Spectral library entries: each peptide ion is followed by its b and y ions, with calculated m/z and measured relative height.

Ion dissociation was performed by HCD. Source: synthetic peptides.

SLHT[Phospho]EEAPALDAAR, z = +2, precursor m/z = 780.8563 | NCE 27
175.119	70	y1
317.193	150	y3
338.182	400	b3
432.220	90	y4
545.304	50	y5
648.239	200	b5
680.798	999	y12²⁺
713.394	659	y7
737.340	40	y13²⁺
777.281	280	b6
784.431	420	y8
848.319	260	b7
913.474	370	y9
1016.408	30	b9
1042.516	230	y10
1223.530	110	y11
1244.520	50	b11

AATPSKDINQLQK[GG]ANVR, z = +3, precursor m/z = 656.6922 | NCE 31
143.081	280	b2
175.119	130	y1
244.129	270	b3
274.187	50	y2
351.206	50	y5²⁺
388.230	140	y3
415.236	50	y6²⁺
428.214	80	b5
449.735	50	b9²⁺
459.267	410	y4
471.778	70	y7²⁺
513.764	50	b10²⁺
535.807	10	y8²⁺
570.306	110	b11²⁺
592.828	20	y9²⁺
634.336	10	b12²⁺
671.336	40	b7
701.405	529	y5
706.884	20	y11²⁺
755.405	30	b13²⁺
770.931	110	y12²⁺
784.420	110	b8
814.447	130	y13²⁺
829.464	839	y6
862.974	999	y14²⁺
897.479	30	b16²⁺
898.463	90	b9
913.498	190	y15²⁺
942.548	280	y7
949.016	40	y16²⁺
1026.521	130	b10
1070.607	70	y8
1139.605	30	b11
1184.649	70	y9
1267.664	10	b12
1297.734	20	y10
1412.760	20	y11

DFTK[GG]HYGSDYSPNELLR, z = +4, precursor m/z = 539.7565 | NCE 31
175.119	290	y1
263.103	210	b2
288.203	450	y2
364.150	50	b3
371.216	999	y6²⁺
401.287	519	y3
414.732	40	y7²⁺
525.736	60	b8²⁺
530.330	649	y4
583.249	410	b9²⁺
644.373	809	y5
664.781	140	b10²⁺
708.297	210	b11²⁺
741.425	859	y6
756.823	50	b12²⁺
828.457	130	y7
906.410	70	b6
1050.464	40	b8
1165.491	70	b9

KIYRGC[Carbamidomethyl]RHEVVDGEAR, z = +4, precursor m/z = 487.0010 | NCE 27
175.119	95	y1
242.186	71	b2
246.156	214	y2
323.661	24	y6²⁺
375.199	24	y3
400.873	95	b9³⁺
432.220	238	y4
433.896	238	b10³⁺
466.919	143	b11³⁺
467.756	48	b7²⁺
505.261	166	b12³⁺
524.268	24	b13³⁺
547.247	428	y5
567.283	48	b14³⁺
568.606	428	y14³⁺
600.806	143	b9²⁺
606.301	999	y15³⁺
646.315	190	y6
650.341	214	b10²⁺
699.875	48	b11²⁺
757.388	48	b12²⁺

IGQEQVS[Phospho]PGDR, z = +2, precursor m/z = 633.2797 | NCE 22
175.119	240	y1
299.171	360	b3
428.214	200	b4
444.220	919	y4
548.227	420	y9²⁺
556.273	500	b5
576.738	420	y10²⁺
611.219	999	y5
655.341	420	b6
710.287	500	y6
822.339	150	b7
838.345	190	y7
967.388	350	y8